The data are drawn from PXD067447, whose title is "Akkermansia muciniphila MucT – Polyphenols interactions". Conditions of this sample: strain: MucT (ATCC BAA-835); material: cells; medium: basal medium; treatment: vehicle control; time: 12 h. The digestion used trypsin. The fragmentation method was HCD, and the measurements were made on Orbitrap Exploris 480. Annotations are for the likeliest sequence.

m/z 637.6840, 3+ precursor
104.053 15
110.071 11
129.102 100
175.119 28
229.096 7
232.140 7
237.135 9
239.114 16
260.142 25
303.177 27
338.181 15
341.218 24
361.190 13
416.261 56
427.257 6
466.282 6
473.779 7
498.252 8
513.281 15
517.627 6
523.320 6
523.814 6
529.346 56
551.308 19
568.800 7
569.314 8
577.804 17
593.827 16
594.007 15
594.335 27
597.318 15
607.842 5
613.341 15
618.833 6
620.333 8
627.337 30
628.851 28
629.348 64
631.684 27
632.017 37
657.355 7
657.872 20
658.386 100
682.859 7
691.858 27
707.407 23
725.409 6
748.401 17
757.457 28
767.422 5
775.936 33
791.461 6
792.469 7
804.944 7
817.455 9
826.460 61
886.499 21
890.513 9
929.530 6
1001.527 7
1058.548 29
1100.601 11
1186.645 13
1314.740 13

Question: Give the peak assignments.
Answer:
y6 658.386
y15^2+ 826.460
y4 416.261
y5 529.346
parent-NH3^3+ 632.017
y14^2+ 775.936
b11^2+ 627.337
y10 1058.548
y7 757.457
y1 175.119
parent-H2O^3+ 631.684
y3 303.177
b12^2+ 691.858
b2 260.142
y13^2+ 707.407
y8 886.499
y12^2+ 657.872
y15^3+ 551.308
b13^2+ 748.401
b10^2+ 577.804
int. TH 239.114
y11^2+ 593.827
b9^2+ 513.281
b5 597.318
Imm-M 104.053
y16^3+ 594.007
int. THV 338.181
y11 1186.645
y12 1314.740
b3 361.190
Imm-H 110.071
y16^2+ 890.513
int. HV 237.135
y15-H2O^2+ 817.455
b4 498.252
b12-H2O^2+ 682.859
b10-H2O^2+ 568.800
y2 232.140
b14^2+ 804.944
y9 1001.527
b6 725.409
y14^3+ 517.627
b7^2+ 427.257
y14-NH3^2+ 767.422

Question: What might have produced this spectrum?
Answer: MKTHVKKGDEVEIIAGR
P(correct): 0.90